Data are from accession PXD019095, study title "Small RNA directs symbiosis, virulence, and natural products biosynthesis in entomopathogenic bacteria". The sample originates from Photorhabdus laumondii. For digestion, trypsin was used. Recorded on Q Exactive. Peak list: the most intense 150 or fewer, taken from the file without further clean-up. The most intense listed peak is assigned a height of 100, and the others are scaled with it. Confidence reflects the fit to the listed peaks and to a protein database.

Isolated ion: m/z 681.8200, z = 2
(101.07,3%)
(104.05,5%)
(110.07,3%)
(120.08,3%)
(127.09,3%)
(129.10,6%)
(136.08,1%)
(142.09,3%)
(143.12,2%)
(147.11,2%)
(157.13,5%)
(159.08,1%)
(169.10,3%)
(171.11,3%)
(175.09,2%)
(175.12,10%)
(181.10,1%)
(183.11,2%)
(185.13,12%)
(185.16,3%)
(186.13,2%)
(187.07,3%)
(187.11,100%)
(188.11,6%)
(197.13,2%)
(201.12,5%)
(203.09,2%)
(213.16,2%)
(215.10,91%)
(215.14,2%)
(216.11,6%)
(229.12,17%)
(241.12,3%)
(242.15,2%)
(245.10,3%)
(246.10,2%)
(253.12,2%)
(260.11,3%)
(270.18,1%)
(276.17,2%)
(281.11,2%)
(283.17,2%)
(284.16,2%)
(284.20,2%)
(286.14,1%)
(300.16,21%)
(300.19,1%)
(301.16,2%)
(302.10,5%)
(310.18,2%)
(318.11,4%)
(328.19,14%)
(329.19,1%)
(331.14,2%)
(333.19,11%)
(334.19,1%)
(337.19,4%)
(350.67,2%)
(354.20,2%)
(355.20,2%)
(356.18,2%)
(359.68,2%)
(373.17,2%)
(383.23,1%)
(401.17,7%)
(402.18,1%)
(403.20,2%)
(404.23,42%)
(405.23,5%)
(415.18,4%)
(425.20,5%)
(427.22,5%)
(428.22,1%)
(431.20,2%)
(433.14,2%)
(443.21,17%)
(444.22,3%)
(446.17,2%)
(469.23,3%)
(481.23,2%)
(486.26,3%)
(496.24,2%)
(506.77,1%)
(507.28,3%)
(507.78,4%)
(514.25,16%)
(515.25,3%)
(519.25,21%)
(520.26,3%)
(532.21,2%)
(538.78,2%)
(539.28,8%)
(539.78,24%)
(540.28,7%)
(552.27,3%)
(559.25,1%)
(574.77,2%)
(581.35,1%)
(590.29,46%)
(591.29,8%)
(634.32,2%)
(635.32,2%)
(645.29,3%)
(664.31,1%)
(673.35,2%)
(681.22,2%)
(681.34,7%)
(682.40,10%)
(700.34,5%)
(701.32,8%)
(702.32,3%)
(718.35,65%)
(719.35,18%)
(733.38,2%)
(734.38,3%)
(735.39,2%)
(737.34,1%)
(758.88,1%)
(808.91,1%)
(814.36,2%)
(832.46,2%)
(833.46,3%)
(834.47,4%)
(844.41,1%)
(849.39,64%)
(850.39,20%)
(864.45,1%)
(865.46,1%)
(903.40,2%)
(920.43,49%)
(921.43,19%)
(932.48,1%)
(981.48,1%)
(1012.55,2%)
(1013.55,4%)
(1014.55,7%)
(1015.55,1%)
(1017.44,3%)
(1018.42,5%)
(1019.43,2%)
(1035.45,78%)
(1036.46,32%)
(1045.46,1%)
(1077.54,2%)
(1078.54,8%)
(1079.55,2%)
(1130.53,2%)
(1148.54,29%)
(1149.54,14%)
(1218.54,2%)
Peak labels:
y1 +R: 175.12
y2 +T: 276.17
y3 +G: 333.19
y4 +A: 404.23
y5 +D: 519.25
y6 +A: 590.29
y7 +Q: 718.35
y7^2+: 359.68
y8 +M: 849.39
y8^2+: 425.20
y9 +A: 920.43
y10 +D: 1035.45
y11 +L: 1148.54
y11^2+: 574.77
b2 +DV: 215.10
b3 +L: 328.19
b4 +D: 443.21
b5 +A: 514.25
b6 +M: 645.29
y7-H2O: 700.34
y7-NH3: 701.32
y7-H2O^2+: 350.67
y9-NH3: 903.40
y10-H2O: 1017.44
y10-NH3: 1018.42
y11-H2O: 1130.53
b3-H2O: 310.18
b5-H2O: 496.24
a2: 187.11
a5: 486.26
internal-GT: 159.08
internal-AM-CO: 175.09
internal-VL-CO: 185.16
internal-DA: 187.07
internal-LD-CO: 201.12
internal-AM: 203.09
internal-VL: 213.16
internal-LD: 229.12
internal-MQ: 260.11
internal-LDA: 300.16
internal-DAM: 318.11
internal-AMQ: 331.14
internal-AMQA: 402.18
internal-LDAM: 431.20
internal-DAMQ: 446.17
Q immonium: 101.07
M immonium: 104.05
a2 13C: 188.11
b2 13C: 216.11
internal-LDA 13C: 301.16
b3 13C: 329.19
y3 13C: 334.19
y4 13C: 405.23
b4 13C: 444.22
b5 13C: 515.25
y5 13C: 520.26
y6 13C: 591.29
y7-NH3 13C: 702.32
y7 13C: 719.35
y8 13C: 850.39
y9 13C: 921.43
y10-NH3 13C: 1019.43
y10 13C: 1036.46
y11 13C: 1149.54
Rank 1: DVLDAMQADAGTR
Confidence: 0.99
Modified residues: none | Theoretical neutral mass: 1361.6245 Da | Explained intensity: 78% | From protein: Glycerol kinase (glpK, Q7MYB6) | Position in protein: 392-404